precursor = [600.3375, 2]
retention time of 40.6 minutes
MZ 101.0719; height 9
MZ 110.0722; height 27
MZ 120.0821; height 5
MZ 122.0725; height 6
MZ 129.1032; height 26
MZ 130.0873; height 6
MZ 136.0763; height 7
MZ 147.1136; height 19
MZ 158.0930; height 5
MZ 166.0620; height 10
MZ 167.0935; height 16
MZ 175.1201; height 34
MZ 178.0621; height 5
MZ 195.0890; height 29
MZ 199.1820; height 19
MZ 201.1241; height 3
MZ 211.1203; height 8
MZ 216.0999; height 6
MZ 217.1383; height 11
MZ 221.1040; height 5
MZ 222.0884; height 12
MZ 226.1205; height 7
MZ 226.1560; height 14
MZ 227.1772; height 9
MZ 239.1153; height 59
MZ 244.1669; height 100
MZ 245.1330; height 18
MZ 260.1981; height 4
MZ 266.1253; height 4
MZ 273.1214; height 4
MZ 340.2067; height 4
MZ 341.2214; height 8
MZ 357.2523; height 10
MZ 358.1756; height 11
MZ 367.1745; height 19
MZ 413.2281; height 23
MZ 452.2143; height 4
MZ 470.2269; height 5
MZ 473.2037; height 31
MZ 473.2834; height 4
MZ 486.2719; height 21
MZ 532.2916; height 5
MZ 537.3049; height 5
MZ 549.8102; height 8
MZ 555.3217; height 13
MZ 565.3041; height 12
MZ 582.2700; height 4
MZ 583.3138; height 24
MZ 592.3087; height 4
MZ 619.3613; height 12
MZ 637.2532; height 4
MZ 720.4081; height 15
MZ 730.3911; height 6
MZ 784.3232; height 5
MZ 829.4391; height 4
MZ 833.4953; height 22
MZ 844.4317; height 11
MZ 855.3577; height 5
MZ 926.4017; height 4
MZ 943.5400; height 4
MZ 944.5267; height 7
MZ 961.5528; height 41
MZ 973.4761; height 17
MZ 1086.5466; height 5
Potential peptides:
#1 THQITPALYR, 0.90
Modified residues: none
Formula: C54H86N16O15
Precursor error: +12.2 ppm
Bonds covered: 6 of 9
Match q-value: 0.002
Source protein: Cytochrome c oxidase assembly factor 3 (CAALFM_C701610WA, A0A1D8PQV7)
Location: 19-28
Peaks accounted for: 175.12 y1, 619.36 y5, 720.41 y6, 833.50 y7, 961.55 y8, 549.81 y9++, 239.12 b2, 367.17 b3, 158.09 y1-NH3, 943.54 y8-H2O, 944.53 y8-NH3, 221.10 b2-H2O, 211.12 a2, 101.07 Imm-Q, 110.07 Imm-H, 136.08 Imm-Y

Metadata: The sample is from Candida albicans. Recorded for this sample: material: isolated mitochondria; extract: FASP trypsin digest. The enzyme used for digestion was trypsin. Instrument: LTQ Orbitrap Elite, HCD.